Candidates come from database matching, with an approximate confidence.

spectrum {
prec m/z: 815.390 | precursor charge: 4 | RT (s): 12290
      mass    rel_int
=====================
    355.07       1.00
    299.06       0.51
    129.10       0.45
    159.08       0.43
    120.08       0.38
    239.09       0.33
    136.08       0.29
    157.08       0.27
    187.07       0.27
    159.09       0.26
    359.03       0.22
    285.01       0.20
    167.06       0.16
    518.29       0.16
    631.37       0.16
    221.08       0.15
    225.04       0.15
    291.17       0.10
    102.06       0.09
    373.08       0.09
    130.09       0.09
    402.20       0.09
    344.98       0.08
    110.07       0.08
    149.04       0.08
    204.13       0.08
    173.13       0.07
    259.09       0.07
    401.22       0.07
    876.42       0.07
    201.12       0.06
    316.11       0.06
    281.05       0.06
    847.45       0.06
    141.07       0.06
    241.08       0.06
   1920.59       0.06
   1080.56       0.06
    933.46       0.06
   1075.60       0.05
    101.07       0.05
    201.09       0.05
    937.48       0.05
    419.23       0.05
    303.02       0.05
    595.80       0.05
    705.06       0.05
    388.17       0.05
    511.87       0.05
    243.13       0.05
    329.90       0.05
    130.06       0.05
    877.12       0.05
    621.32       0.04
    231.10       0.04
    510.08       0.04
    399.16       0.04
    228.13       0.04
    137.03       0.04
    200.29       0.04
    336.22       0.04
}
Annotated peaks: 204.13 -> y2, 291.17 -> y3, 419.23 -> y4, 518.29 -> y5, 631.37 -> y6, 847.45 -> y8, 187.07 -> b2, 316.11 -> b3, 129.10 -> y1-H2O, 130.09 -> y1-NH3, 401.22 -> y4-H2O, 402.20 -> y4-NH3, 159.08 -> a2, 101.07 -> imm. Q, 102.06 -> imm. E, 120.08 -> imm. F, 159.09 -> imm. W
Possible sequences:
  DAEEWFFTKTEELN[Deamidated]REVATNSELVQSGK	40%
  DAEEWFFTKTEELNREVATN[Deamidated]SELVQSGK	30%
  DAEEWFFTKTEELNREVATNSELVQSGK selected as M+1	15%
Protein: Keratin, type I cytoskeletal 14 (KRT14, P02533)
Organism: Homo sapiens

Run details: Material from Homo sapiens was analysed. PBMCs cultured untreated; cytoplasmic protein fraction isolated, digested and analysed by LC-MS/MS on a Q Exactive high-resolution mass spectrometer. Recorded for this sample: material: peripheral blood mononuclear cells; treatment: untreated control; extract: cytoplasmic proteins; method: LC-MS/MS, Q Exactive. Protease: trypsin. Fragmentation | HCD.